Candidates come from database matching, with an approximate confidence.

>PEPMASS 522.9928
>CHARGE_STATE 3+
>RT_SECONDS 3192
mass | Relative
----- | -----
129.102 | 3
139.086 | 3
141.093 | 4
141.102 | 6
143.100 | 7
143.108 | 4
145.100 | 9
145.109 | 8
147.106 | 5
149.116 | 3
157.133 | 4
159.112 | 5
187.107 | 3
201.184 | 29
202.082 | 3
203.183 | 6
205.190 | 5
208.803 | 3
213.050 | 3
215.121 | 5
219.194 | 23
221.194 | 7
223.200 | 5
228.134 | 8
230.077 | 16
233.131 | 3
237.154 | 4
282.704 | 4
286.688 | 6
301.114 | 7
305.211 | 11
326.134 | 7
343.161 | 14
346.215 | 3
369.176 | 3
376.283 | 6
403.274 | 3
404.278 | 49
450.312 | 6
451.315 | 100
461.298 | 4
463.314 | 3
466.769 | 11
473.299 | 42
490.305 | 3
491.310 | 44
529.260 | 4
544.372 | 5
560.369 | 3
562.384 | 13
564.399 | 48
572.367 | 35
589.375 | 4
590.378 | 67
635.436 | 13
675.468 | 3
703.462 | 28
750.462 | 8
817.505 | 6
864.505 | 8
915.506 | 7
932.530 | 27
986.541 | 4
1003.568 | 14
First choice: (itraq8)-VSVLNDALK(itraq8)
Estimated probability: 99%
Not ruled out: n/a
Modified residues: an iTRAQ 8-plex tag on the N-terminus and an iTRAQ 8-plex tag on K9
Calculated monoisotopic mass: 1565.9602 Da
Cleavages seen: 8 of 8
Residues the ladder does not order: none
Annotation: int SV-CO = 159.112, int SV = 187.107, int ND-CO = 202.082, int LN = 228.134, int ND = 230.077, y2++ = 282.704, int NDA = 301.114, cleaved tag = 305.211, int LND = 343.161, a1 = 376.283, b1 = 404.278, y1 = 451.315, a2 = 463.314, b2-H2O = 473.299, b2 = 491.310, a3 = 562.384, y2 = 564.399, b3-H2O = 572.367, b3 = 590.378, y3 = 635.436, a4 = 675.468, b4 = 703.462, y4 = 750.462, b5 = 817.505, y5 = 864.505, b6-NH3 = 915.506, b6 = 932.530, b7-NH3 = 986.541, b7 = 1003.568

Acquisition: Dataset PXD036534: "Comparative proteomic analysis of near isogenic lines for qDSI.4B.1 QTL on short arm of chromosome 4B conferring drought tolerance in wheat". Sampled organism(s): Triticum aestivum. Sample details: strain: near-isogenic line pair qDSI.4B.1-8; material: flag leaf; time: 7 days after anthesis; fraction: 8. Cleavage enzyme: trypsin. The instrument was Q Exactive HF.